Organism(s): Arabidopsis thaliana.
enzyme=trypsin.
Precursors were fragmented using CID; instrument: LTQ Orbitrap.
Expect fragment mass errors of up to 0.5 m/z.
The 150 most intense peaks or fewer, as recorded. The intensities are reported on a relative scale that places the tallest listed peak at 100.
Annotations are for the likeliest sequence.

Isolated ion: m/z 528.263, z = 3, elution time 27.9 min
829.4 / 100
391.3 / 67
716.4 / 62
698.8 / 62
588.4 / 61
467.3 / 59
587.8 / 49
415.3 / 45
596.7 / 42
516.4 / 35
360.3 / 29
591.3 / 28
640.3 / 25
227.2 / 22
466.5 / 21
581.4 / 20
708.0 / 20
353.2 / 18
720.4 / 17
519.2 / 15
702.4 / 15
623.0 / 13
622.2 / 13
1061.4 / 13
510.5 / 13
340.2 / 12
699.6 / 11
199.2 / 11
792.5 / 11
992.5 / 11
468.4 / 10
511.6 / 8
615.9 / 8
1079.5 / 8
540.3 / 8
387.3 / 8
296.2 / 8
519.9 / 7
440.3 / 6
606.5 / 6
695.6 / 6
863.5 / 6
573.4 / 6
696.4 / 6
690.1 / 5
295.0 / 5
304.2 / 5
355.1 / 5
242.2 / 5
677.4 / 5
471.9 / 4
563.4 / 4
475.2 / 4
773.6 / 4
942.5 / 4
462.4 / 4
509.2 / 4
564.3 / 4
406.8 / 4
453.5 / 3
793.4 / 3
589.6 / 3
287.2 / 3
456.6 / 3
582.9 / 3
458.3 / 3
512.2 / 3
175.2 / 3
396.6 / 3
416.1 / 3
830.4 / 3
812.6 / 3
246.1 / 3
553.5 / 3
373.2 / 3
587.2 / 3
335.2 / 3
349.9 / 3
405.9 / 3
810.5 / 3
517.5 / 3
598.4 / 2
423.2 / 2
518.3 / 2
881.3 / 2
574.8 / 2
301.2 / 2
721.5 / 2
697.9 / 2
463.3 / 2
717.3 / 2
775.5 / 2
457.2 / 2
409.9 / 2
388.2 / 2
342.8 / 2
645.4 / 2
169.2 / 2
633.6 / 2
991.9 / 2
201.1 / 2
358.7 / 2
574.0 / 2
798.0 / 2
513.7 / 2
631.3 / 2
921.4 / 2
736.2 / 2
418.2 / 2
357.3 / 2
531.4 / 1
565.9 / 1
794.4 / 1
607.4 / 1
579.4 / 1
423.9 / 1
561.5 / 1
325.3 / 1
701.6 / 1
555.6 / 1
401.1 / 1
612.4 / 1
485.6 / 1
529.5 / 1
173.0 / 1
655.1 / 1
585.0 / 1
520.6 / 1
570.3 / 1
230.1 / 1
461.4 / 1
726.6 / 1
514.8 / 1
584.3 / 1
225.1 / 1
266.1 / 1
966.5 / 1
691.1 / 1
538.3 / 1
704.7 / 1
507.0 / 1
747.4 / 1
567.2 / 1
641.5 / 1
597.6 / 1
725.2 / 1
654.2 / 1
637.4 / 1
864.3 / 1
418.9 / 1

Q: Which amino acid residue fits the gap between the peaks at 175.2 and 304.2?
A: Measured gap 129.0 versus residue mass 129.0: a match to glutamate (E).

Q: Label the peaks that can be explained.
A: y3 (391.3), b12-H2O 2+ (587.8), b12 2+ (596.7), y5 (591.3), b13 2+ (640.3), y13 2+ (708.0), b4 (353.2), y6 (720.4), y6-H2O (702.4), b11-H2O (1061.4), b8 (792.5), b10 (992.5), y11 2+ (615.9), b11 (1079.5), b11 2+ (540.3), y7-H2O 2+ (387.3), y5 2+ (296.2), b9 (863.5), y2 (304.2), b7 (677.4), b6 (563.4), b8 iso1 (793.4), y1 (175.2), y3-H2O (373.2), y6 iso1 (721.5), b9 iso1 (864.3)

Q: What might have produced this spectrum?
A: APPSPLNDAESLSER
Certainty: 99%

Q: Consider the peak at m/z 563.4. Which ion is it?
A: The ion observed at m/z 563.4 is b6. It represents the first 6 residues (APPSPL), charge 1+.